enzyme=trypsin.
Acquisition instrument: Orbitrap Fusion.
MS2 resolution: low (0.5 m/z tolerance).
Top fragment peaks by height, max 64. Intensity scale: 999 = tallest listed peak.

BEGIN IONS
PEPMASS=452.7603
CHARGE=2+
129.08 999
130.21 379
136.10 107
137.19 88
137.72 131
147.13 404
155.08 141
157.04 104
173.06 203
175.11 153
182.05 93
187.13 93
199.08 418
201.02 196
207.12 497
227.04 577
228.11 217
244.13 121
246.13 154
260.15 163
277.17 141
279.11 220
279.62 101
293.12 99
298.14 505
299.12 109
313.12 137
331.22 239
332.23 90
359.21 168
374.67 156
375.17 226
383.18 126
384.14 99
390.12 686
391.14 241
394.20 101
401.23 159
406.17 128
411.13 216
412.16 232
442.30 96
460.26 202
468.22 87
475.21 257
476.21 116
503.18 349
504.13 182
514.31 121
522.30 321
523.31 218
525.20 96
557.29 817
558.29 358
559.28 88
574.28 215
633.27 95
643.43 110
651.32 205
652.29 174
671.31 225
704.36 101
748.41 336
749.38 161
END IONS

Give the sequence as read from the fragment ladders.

In neutral form, the 2+ precursor at m/z 452.7603 has a mass of 903.506 Da.

y series, reading in from the C-terminus, initial value water plus a proton (19.018):
y1 147.13: +128.11 = K/Q
y2 246.13: +99.00 = V
y3 359.21: +113.08 = L/I
y4 522.30: +163.09 = Y
y5 651.32: +129.02 = E
y6 748.41: +97.09 = P
Mass difference, last y ion to MH+: 156.10 = perhaps R, or G + V (order unknown)

The b series goes from the N-terminus, and its starting value is a proton (1.007):
b(n) 157.04: +156.03 = perhaps R, or G + V (order unknown)
b(n) 383.18: +226.14 = perhaps E + P, or L/I + L/I (order unknown)

These singly charged ions give only part of the sequence: [gap 156.03]PEYLV(K/Q). Read L as L or I.

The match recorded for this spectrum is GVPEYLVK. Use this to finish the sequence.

Gap 156.03 -> GV (156.090)
Calculated mass 903.507 Da; observed 903.506 Da.

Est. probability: 99%
Marked peaks:
m/z 129.08: a2+
m/z 147.13: y1+
m/z 748.41: y6+
m/z 522.30: y4+
m/z 651.32: y5+
m/z 359.21: y3+
m/z 749.38: y6+ isotope
m/z 246.13: y2+
m/z 383.18: b4+
m/z 136.10: immonium Y
m/z 157.04: b2+